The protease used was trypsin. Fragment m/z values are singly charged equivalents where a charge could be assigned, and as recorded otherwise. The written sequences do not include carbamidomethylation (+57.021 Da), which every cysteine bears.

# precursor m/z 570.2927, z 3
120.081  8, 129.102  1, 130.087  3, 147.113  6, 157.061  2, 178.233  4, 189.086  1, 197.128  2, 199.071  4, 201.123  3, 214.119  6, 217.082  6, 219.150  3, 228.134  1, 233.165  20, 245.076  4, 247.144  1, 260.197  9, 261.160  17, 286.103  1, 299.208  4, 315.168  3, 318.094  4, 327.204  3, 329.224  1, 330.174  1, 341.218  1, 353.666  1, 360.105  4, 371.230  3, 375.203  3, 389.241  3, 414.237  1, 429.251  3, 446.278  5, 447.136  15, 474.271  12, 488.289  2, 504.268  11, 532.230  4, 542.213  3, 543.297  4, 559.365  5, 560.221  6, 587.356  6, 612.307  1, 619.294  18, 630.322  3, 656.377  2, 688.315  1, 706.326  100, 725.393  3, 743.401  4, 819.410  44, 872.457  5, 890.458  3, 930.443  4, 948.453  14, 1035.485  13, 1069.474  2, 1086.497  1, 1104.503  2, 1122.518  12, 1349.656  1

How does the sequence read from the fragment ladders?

The neutral mass of the precursor (m/z 570.2927, 3+) is 1707.856 Da.

The y-ion series, read from the C-terminus, with a start of 19.018 (water plus a proton):
y1 147.113: +128.095 = K
y2 260.197: +113.084 = L/I
y3 389.241: +129.044 = E
y4 504.268: +115.027 = D
y5 619.294: +115.026 = D
y6 706.326: +87.032 = S
y7 819.410: +113.084 = L/I
y8 948.453: +129.043 = E
y9 1035.485: +87.032 = S
y10 1122.518: +87.033 = S
y? 1349.656: +227.138 = possibly A + R, or L/I + N, or Q + V
From the end of the y ladder to the whole peptide (MH+): 359.21 = a stretch that the mass alone does not identify

b ions, from the N-terminus, starting at a proton (1.007):
b2 261.160: +260.153 = possibly F + L/I
b? 474.271: +213.111 = possibly G + R, or N + V
b? 587.356: +113.085 = L/I
b? 890.458: +303.102 = a stretch that the mass alone does not identify

The complement of y 1349.656 lies 99.05 from b 261.160: V
The complement of y 1349.656 lies 114.06 from b 474.271: a gap consistent with N, or G + G

Together the steps give <gap 260.153>V<gap 114.06>LSSELSDDELK, with each open stretch written as its mass. L = Leu or Ile.

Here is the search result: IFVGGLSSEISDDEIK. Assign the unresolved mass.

IF accounts for the 260.153 gap (calc. 260.152).
GG accounts for the 114.06 gap (calc. 114.043).
Peptide mass: 1707.857 Da (calculated).

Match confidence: 99%
Marked peaks: 120.081 imm(F) | 129.102 y1-H2O | 130.087 y1-NH3 | 147.113 y1 | 189.086 int SE-CO | 199.071 int SE-H2O | 201.123 int LS | 214.119 int VGG | 217.082 int SE | 219.150 int FV-CO | 228.134 int GGL | 233.165 a2 | 245.076 int DE | 247.144 int FV | 260.197 y2 | 261.160 b2 | 315.168 int GGLS | 318.094 int SDD | 327.204 int VGGL | 353.666 y6++ | 360.105 int DDE | 371.230 y3-H2O | 389.241 y3 | 446.278 a5 | 447.136 int SDDE | 474.271 b5 | 504.268 y4 | 559.365 a6 | 587.356 b6 | 619.294 y5 | 656.377 b7-H2O | 688.315 y6-H2O | 706.326 y6 | 819.410 y7 | 872.457 b9-H2O | 890.458 b9 | 930.443 y8-H2O | 948.453 y8 | 1035.485 y9 | 1104.503 y10-H2O | 1122.518 y10 | 1349.656 y13